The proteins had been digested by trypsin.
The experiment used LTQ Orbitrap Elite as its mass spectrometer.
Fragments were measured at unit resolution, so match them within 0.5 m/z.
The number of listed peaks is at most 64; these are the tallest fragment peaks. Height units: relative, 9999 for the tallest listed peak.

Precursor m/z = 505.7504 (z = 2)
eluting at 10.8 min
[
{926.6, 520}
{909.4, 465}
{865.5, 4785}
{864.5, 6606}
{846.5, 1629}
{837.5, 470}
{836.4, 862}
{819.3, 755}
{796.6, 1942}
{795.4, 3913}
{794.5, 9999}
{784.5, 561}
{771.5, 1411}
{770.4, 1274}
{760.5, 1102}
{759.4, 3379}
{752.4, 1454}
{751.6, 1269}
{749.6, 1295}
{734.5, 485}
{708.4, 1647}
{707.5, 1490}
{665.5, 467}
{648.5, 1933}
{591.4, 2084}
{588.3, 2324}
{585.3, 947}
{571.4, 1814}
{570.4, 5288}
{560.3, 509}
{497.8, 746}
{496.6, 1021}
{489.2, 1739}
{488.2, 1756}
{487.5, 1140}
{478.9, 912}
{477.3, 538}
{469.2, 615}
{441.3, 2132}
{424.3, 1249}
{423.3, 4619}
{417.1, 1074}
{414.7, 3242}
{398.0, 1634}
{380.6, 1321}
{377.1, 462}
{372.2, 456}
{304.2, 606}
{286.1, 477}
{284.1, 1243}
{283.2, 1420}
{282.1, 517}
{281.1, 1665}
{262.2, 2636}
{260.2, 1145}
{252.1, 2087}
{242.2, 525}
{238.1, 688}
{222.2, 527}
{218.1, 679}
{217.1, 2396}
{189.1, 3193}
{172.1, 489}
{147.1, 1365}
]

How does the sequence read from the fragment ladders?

Since the precursor at m/z 505.7504 has charge 2+, its neutral mass is 1009.486 Da.

y ions in order from the C-terminus, measured from water plus a proton (19.018):
y1 147.1: +128.1 = K/Q
y2 260.2: +113.1 = L/I
y3 423.3: +163.1 = Y
y4 570.4: +147.1 = F
y5 707.5: +137.1 = H
y6 794.5: +87.0 = S
Subtracting the last y ion from MH+: 216.0 = perhaps C + L/I, or D + T, or E + S (order unknown)

Beginning at a proton (1.007), read the b ions from the N-terminus:
b2 217.1: +216.1 = perhaps C + L/I, or D + T, or E + S (order unknown)
b3 304.2: +87.1 = S
b4 441.3: +137.1 = H
b5 588.3: +147.0 = F
b7 864.5: +276.2 = perhaps E + F, or E + M(+15.99), or L/I + Y (order unknown)
Subtract the last b ion from the whole peptide (MH+, less water): 128.0 = K/Q

These steps get as far as {216.1}SHFYL(K/Q), leaving the gaps open. L stands for leucine or isoleucine, which have the same mass.

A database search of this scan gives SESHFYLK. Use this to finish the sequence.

216.1 Da is SE, whose residues add up to 216.075.
Peptide mass: 1009.487 Da (calculated).

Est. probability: 99%
Labelled peaks:
147.1 → y1
189.1 → a2
217.1 → b2
242.2 → y2-H2O
260.2 → y2
286.1 → b3-H2O
304.2 → b3
398.0 → y6 2+
423.3 → y3
424.3 → y3 isotope
441.3 → b4
560.3 → a5
570.4 → y4
571.4 → y4 isotope
588.3 → b5
707.5 → y5
794.5 → y6
795.4 → y6 isotope
846.5 → b7-H2O
864.5 → b7